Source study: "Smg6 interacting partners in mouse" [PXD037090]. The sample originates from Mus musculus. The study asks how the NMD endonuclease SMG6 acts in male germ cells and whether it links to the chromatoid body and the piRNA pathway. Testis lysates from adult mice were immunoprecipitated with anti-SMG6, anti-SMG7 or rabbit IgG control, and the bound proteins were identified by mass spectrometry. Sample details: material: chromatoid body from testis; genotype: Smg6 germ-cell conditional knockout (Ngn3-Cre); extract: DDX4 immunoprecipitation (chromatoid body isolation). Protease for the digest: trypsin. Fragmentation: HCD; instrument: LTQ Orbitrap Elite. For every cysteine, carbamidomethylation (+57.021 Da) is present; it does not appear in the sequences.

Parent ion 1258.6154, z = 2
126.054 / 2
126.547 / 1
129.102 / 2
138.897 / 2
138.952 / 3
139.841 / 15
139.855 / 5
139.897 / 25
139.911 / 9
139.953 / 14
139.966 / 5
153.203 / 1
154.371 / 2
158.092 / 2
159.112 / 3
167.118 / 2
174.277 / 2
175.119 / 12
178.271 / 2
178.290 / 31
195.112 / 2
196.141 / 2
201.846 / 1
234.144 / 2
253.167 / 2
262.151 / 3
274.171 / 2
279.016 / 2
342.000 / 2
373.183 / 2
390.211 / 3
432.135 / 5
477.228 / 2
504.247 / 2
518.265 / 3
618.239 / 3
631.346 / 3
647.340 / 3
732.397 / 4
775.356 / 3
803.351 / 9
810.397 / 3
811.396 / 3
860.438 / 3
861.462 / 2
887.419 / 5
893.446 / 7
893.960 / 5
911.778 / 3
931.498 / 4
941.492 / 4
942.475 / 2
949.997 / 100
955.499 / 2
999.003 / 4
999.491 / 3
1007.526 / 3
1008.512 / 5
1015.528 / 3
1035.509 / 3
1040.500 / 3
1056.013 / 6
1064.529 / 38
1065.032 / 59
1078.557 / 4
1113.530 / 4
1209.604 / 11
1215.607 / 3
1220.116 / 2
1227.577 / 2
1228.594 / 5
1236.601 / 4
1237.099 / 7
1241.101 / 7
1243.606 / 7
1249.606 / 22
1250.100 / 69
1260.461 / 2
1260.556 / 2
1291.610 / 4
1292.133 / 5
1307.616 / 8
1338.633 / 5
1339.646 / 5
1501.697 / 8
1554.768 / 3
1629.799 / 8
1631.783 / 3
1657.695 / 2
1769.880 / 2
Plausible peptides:
#1 SVSDNDIRKYEMFAQTLQQSR (confidence 99%)
PTMs: none
Monoisotopic mass: 2515.2125 Da
Mass error: +1.5 ppm
Explained intensity: 62%
Bonds covered: 16 of 20
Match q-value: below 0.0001
Source protein: Transitional endoplasmic reticulum ATPase (Vcp, Q01853)
Species: Mus musculus
Neutral mass: 2515.216 Da
Residues whose order the peaks leave open: S1-D4, A14-Q15
Peak annotations: 175.119 y1 +R | 262.151 y2 +S | 390.211 y3 +Q | 518.265 y4 +Q | 631.346 y5 +L | 732.397 y6 +T | 931.498 y8 +AQ | 1078.557 y9 +F | 1209.604 y10 +M | 1338.633 y11 +E | 1501.697 y12 +Y | 1629.799 y13 +K | 893.446 y14++ +R | 949.997 y15++ +I | 1007.526 y16++ +D | 1064.529 y17++ +N | 618.239 b6 | 887.419 b8 +IR | 1015.528 b9 +K | 1307.616 b11 +YE | 158.092 y1-NH3 | 373.183 y3-NH3 | 941.492 y15-NH3++ | 999.003 y16-NH3++ | 1056.013 y17-NH3++ | 1113.530 y18-NH3++ | 159.112 a2 | 1249.606 p-H2O++ | 1250.100 p-NH3++ | 432.135 int. SDND | 1065.032 y17++ iso1 | 1339.646 y11 iso1